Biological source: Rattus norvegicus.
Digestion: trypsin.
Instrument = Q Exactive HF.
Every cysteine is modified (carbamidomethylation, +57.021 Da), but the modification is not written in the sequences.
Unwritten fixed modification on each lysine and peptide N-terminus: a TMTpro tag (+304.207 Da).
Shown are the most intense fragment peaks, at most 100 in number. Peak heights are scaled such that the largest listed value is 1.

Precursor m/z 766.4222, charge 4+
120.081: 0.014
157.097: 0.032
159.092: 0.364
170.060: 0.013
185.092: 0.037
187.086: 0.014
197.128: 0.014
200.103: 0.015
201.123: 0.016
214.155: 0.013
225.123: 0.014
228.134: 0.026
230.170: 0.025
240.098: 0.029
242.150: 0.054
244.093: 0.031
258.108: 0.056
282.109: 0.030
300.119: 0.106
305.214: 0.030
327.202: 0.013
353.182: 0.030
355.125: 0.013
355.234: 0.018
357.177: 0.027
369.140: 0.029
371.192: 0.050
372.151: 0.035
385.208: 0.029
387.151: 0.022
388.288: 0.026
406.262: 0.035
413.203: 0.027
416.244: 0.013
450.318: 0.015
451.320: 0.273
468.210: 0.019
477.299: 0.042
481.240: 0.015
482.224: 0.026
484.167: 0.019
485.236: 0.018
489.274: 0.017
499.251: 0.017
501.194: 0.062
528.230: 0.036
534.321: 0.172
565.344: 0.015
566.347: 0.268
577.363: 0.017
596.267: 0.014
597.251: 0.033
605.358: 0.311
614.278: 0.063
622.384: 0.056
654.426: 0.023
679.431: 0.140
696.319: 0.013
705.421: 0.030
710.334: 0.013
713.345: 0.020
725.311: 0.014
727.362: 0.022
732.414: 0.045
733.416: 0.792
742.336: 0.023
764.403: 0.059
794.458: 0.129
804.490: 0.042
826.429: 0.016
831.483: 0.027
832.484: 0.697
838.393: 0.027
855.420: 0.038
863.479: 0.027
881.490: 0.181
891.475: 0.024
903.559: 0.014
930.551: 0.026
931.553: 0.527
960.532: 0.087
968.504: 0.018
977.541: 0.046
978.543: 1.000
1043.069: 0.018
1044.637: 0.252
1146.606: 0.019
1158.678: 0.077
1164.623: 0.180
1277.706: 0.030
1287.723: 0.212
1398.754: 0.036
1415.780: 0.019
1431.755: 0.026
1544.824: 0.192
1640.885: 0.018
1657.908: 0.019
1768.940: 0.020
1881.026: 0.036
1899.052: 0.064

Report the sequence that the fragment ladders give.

Precursor at m/z 766.4222 and 4+, hence neutral mass 3061.660 Da.

y ions, from the C-terminus, starting at water plus a proton (19.018):
y1 451.320: +432.302 = K(+304.21)
y2 566.347: +115.027 = D
y3 679.431: +113.084 = L/I
y4 794.458: +115.027 = D
y5 881.490: +87.032 = S
y6 978.543: +97.053 = P
y7 1164.623: +186.080 = W
y8 1277.706: +113.083 = L/I
From the final y ion to the whole peptide (MH+): 1784.96 = an unassigned stretch

b series, read from the N-terminus, beginning at a proton (1.007):
b1 406.262: +405.255 = T with the terminal +304.21
b2 477.299: +71.037 = A
b3 534.321: +57.022 = G
b4 605.358: +71.037 = A
b5 733.416: +128.058 = Q
b6 832.484: +99.068 = V
b7 931.553: +99.069 = V
b8 1044.637: +113.084 = L/I
b9 1158.678: +114.041 = N
b10 1287.723: +129.045 = E
b11 1415.780: +128.057 = Q
b12 1544.824: +129.044 = E
b13 1657.908: +113.084 = L/I
b15 1899.052: +241.144 = tentatively L/I + Q, order unknown

b 1657.908 plus y 1277.706 differs from the neutral mass plus two protons by 128.06 = Q

The spectrum is assigned to TAGAQVVLNEQELQLWPSDLDK, calculated mass 3061.658 Da. The steps do not tell L from I, so the letters chosen there are not shown by the ladders.

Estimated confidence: 99%
Assignments:
  157.097 internal PS-CO
  159.092 W immonium
  185.092 internal PS
  200.103 internal AQ
  214.155 internal LQ-CO
  228.134 internal QV
  240.098 internal EQ-H2O
  242.150 internal LQ
  244.093 internal NE
  258.108 internal EQ
  282.109 internal PSD-H2O
  300.119 internal PSD
  305.214 intact tag
  327.202 internal QVV
  353.182 internal QEL-H2O
  355.234 internal LQL
  357.177 internal LNE
  369.140 internal EQE-H2O
  371.192 internal QEL
  372.151 internal NEQ
  387.151 internal EQE
  406.262 b1
  413.203 internal PSDL
  451.320 y1
  477.299 b2
  485.236 internal LNEQ
  499.251 internal QELQ
  501.194 internal NEQE
  528.230 internal PSDLD
  534.321 b3
  566.347 y2
  577.363 a4
  605.358 b4
  679.431 y3
  705.421 a5
  733.416 b5
  794.458 y4
  804.490 a6
  832.484 b6
  863.479 y5-H2O
  881.490 y5
  903.559 a7
  931.553 b7
  960.532 y6-H2O
  978.543 y6
  1044.637 b8
  1146.606 y7-H2O
  1158.678 b9
  1164.623 y7
  1277.706 y8
  1287.723 b10
  1398.754 b11-NH3
  1415.780 b11
  1544.824 b12
  1640.885 b13-NH3
  1657.908 b13
  1768.940 b14-NH3
  1881.026 b15-H2O
  1899.052 b15